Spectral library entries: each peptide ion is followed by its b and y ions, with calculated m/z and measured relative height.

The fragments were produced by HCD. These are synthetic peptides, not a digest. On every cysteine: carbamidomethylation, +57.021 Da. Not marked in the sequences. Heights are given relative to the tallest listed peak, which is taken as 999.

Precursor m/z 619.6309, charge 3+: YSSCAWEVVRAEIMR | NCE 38
175.119 999 y1
251.103 141 b2
487.284 150 y8++
548.286 81 y4
551.805 154 y9++
644.845 338 y10++
680.364 496 y11++
760.379 380 y12++
803.895 561 y13++
847.411 629 y14++

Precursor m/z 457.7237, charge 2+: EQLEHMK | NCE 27
147.113 493 y1
258.108 135 b2
278.153 139 y2
415.212 499 y3
544.255 490 y4
657.339 999 y5

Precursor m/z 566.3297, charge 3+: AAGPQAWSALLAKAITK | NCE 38
143.081 566 b2
147.113 406 y1
200.103 210 b3
248.160 526 y2
280.692 30 y5++
297.156 307 b4
316.211 67 y6++
361.245 202 y3
372.753 181 y7++
425.214 127 b5
429.295 110 y8++
432.282 499 y4
464.813 86 y9++
496.251 83 b6
508.329 223 y10++
560.377 410 y5
601.369 145 y11++
631.414 999 y6
636.887 204 y12++
700.917 83 y13++
744.498 842 y7
749.443 67 y14++
840.400 30 b9
857.582 345 y8
928.619 323 y9
1015.651 639 y10
1201.730 192 y11
1272.767 97 y12